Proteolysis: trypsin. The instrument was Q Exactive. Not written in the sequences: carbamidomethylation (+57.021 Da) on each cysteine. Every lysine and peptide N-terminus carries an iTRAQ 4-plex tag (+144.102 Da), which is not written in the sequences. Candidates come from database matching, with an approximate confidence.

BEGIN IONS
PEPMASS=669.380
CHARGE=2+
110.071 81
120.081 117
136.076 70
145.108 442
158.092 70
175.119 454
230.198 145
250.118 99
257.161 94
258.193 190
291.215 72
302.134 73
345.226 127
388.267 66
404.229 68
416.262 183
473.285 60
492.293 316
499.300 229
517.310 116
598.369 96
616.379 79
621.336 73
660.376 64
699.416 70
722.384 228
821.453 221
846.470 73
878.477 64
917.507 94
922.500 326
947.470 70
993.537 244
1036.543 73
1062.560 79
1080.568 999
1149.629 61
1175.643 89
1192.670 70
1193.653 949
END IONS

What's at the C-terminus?
R, arginine.

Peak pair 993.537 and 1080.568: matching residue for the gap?
With a residue mass of 87.032, serine (S) matches the gap of 87.031.

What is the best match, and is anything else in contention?
LSATVTEAFVR (0.99)

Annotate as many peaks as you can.
175.12 y(1) +R
492.29 y(4) +AFV
621.34 y(5) +E
722.38 y(6) +T
821.45 y(7) +V
922.50 y(8) +T
993.54 y(9) +A
1080.57 y(10) +S
258.19 b(1) +L
345.23 b(2) +S
416.26 b(3) +A
517.31 b(4) +T
616.38 b(5) +V
846.47 b(7) +TE
917.51 b(8) +A
158.09 y(1)-NH3
257.16 y(2)-NH3
404.23 y(3)-NH3
1062.56 y(10)-H2O
499.30 b(4)-H2O
598.37 b(5)-H2O
699.42 b(6)-H2O
230.20 a(1)
388.27 a(3)
660.38 prec-H2O²⁺
302.13 int(TEA)
120.08 immonium F
145.11 cleaved tag

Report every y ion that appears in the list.
y1, y4, y5, y6, y7, y8, y9 and y10.